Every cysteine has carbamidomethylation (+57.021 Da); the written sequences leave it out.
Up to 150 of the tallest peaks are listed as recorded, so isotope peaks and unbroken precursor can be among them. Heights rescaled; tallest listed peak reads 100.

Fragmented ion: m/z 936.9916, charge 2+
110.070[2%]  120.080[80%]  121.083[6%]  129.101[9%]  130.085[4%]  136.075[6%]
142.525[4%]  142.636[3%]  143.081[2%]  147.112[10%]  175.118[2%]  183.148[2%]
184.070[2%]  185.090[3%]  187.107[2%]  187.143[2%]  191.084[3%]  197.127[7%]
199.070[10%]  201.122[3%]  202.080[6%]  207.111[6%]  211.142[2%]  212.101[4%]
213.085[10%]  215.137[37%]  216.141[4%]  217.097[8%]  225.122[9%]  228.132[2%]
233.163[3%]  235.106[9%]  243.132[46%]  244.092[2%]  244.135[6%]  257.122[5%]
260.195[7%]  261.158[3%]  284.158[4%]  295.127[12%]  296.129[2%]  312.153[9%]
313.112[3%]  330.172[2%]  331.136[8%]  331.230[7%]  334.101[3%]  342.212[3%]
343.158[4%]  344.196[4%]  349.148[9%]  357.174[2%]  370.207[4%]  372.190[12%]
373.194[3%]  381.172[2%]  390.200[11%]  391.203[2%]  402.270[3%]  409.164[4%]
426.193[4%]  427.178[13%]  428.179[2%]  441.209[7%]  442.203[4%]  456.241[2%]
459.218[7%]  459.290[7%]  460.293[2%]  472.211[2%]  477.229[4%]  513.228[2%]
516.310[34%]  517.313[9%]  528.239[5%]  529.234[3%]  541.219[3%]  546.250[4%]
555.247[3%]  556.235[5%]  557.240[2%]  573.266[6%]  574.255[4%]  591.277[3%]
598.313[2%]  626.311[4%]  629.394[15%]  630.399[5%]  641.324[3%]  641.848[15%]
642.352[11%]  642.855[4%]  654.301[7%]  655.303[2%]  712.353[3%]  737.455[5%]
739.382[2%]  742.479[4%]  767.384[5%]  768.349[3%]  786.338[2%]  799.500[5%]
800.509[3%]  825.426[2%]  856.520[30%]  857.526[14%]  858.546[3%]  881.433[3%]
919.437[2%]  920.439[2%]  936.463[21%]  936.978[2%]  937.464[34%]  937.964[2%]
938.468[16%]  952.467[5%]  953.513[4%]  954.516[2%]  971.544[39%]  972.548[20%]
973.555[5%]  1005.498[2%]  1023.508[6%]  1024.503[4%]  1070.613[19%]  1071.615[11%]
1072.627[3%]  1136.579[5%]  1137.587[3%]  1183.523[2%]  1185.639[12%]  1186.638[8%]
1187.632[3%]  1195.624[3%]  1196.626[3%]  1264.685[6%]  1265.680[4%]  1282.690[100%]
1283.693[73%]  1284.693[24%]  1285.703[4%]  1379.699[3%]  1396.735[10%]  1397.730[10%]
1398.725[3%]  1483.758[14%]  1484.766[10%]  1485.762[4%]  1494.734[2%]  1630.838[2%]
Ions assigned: imm. F (120.080), imm. F isotope (121.083), y1-H2O (129.101), y1-NH3 (130.085), int AA (143.081), y1 (147.112), int SN-H2O (184.070), int PD-CO (185.090), int SN (202.080), int FS-CO (207.111), int NP (212.101), int PD (213.085), a2 (215.137), a2 isotope (216.141), int FS-H2O (217.097), b2-H2O (225.122), int GGL (228.132), int LF-CO (233.163), int FS (235.106), b2 (243.132), b2 isotope (244.135), int GGAA (257.122), y2 (260.195), int LF (261.158), int PDV (312.153), int FSN-H2O (331.136), y3 (331.230), int DGGL (343.158), int FSN (349.148), b3-H2O (372.190), b3-H2O isotope (373.194), b3 (390.200), b3 isotope (391.203), y4 (402.270), int NPDV (426.193), int PDVD (427.178), int PDVD isotope (428.179), b4-H2O (459.218), y5 (459.290), y5 isotope (460.293), b4 (477.229), y6 (516.310), y6 isotope (517.313), int PDVDGG (541.219), b5-H2O (573.266), b5 (591.277), y7 (629.394), y7 isotope (630.399), y14++ (641.848), y14++ isotope (642.352), y14++ 2nd isotope (642.855), y8 (742.479), y9 (799.500), y9 isotope (800.509), y10 (856.520), y10 isotope (857.526), precursor++ (936.978), y11 (971.544), y11 isotope (972.548), y11 2nd isotope (973.555), y12 (1070.613), y12 isotope (1071.615), y12 2nd isotope (1072.627), y13 (1185.639), y13 isotope (1186.638), y13 2nd isotope (1187.632), y14-H2O (1264.685), y14-H2O isotope (1265.680), y14 (1282.690), y14 isotope (1283.693), y14 2nd isotope (1284.693), y14 3rd isotope (1285.703), y15-NH3 (1379.699), y15 (1396.735), y15 isotope (1397.730), y15 2nd isotope (1398.725), y16 (1483.758), y16 isotope (1484.766), y16 2nd isotope (1485.762), y17 (1630.838)
Top candidate: ELFSNPDVDGGLIGGAALK
Probability: 99%
Alternatives: none found
Mods: none; Theoretical neutral mass: 1871.9629 Da; Share of listed intensity explained: 76%; Cleavages seen: 17 of 18; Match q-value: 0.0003; Measured neutral mass: 1871.969 Da; Order taken from the database: E1-L2

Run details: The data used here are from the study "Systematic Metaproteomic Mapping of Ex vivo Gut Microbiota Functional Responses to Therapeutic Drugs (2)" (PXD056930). Recorded for this sample: organism: human gut metagenome; material: feces (ex vivo cultured gut microbiota). Protein cleavage by trypsin. Setup: Orbitrap Exploris 480, HCD.